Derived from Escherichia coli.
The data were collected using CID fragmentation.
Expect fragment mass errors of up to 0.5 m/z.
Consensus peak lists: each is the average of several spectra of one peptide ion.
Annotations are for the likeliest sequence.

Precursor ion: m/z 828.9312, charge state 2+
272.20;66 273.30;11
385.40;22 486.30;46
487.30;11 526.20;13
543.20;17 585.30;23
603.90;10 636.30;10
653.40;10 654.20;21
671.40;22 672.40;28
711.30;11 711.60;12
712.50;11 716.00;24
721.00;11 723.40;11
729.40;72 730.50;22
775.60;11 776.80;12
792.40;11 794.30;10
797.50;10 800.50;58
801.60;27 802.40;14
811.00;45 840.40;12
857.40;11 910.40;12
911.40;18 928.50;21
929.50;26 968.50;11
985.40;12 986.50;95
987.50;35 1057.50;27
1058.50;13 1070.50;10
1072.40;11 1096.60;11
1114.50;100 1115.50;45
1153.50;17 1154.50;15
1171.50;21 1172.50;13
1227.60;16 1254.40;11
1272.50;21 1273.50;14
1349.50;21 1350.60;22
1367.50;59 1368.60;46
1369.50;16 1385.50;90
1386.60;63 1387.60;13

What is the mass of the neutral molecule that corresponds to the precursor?
With 1.00728 as the proton mass, (m/z − 1.00728) × 2 = 1655.848 Da.

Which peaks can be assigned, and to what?
y2 +PR (272.20); y3 +I (385.40); y4 +T (486.30); y5 +V (585.30); y6 +S (672.40); y7 +G (729.40); y8 +A (800.50); y9 +E (929.50); y10 +G (986.50); y11 +A (1057.50); y12 +G (1114.50); y13 +L (1227.60); y15++ +VN (721.00); b5 (543.20); b7 +GA (671.40); b9 +GE (857.40); b10 +A (928.50); b11 +G (985.40); b12 +S (1072.40); b13 +V (1171.50); b14 +T (1272.50); b15 +I (1385.50); y12-H2O (1096.60); b5-NH3 (526.20); b7-H2O (653.40); b9-NH3 (840.40); b10-H2O (910.40); b13-H2O (1153.50); b8-NH3 or y7-H2O (711.30); b10-NH3 or y9-H2O (911.40); b11-NH3 or y10-H2O (968.50); y4 isotope (487.30); y7 isotope (730.50); y8 isotope (801.60); y10 isotope (987.50); y11 isotope (1058.50); y12 isotope (1115.50); b13 isotope (1172.50); b14 isotope (1273.50); b15 isotope (1386.60)

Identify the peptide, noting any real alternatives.
SEVNLGAGEAGSVTIPR 0.99

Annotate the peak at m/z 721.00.
The annotation at m/z 721.00 is y15++, which stands for the last 15 residues (VNLGAGEAGSVTIPR), charge 2+.